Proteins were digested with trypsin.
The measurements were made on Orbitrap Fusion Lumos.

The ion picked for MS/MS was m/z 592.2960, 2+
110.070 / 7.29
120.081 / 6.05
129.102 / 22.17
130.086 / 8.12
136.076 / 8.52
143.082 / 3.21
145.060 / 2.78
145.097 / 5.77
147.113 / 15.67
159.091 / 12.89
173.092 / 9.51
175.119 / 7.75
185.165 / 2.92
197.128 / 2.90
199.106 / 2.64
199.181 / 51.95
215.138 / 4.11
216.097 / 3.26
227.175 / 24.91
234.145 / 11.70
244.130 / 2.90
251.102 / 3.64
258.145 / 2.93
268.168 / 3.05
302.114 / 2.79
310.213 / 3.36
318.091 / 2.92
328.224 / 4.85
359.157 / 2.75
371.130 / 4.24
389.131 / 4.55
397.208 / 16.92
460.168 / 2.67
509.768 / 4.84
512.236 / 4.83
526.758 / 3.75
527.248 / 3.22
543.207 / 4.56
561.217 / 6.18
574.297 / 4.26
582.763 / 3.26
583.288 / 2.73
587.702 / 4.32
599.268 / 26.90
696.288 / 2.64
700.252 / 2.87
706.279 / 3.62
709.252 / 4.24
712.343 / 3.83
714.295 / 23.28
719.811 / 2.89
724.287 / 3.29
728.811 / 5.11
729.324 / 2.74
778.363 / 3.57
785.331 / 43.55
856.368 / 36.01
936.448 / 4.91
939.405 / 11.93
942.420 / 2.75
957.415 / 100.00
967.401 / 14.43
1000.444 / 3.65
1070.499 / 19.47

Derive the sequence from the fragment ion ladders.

Neutral mass 1182.577 Da (precursor m/z 592.2960, 2+).

y-ion series, C-terminus onward, starting at 19.018 (water plus a proton):
y1 147.113: +128.095 = K
y2 234.145: +87.032 = S
y3 397.208: +163.063 = Y
y4 512.236: +115.028 = D
y5 599.268: +87.032 = S
y6 714.295: +115.027 = D
y7 785.331: +71.036 = A
y8 856.368: +71.037 = A
y9 957.415: +101.047 = T
y10 1070.499: +113.084 = L/I
Whole peptide (MH+) minus the last y ion: 113.09 = L/I

Starting from a proton (1.007), the b series reads from the N-terminus:
b2 227.175: +226.168 = a mass that would fit L/I + L/I
b3 328.224: +101.049 = T

ILTAADSDYSK is the matched peptide, and its calculated mass is 1182.577 Da. Caveat: nothing in these steps tells L from I.

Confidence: secure
Peaks accounted for: y1-H2O 129.102 | y1-NH3 130.086 | Y immonium 136.076 | internal AA 143.082 | internal TA-CO 145.097 | y1 147.113 | internal TA 173.092 | internal LT-H2O 197.128 | a2 199.181 | internal LT 215.138 | b2 227.175 | y2 234.145 | internal TAA 244.130 | internal YS 251.102 | b3-H2O 310.213 | internal DSD 318.091 | b3 328.224 | internal TAAD 359.157 | internal ADSD 389.131 | y3 397.208 | y4 512.236 | p-H2O++ 583.288 | y5 599.268 | y6-H2O 696.288 | y6 714.295 | y7 785.331 | y8 856.368 | y9-H2O 939.405 | y9 957.415 | y10 1070.499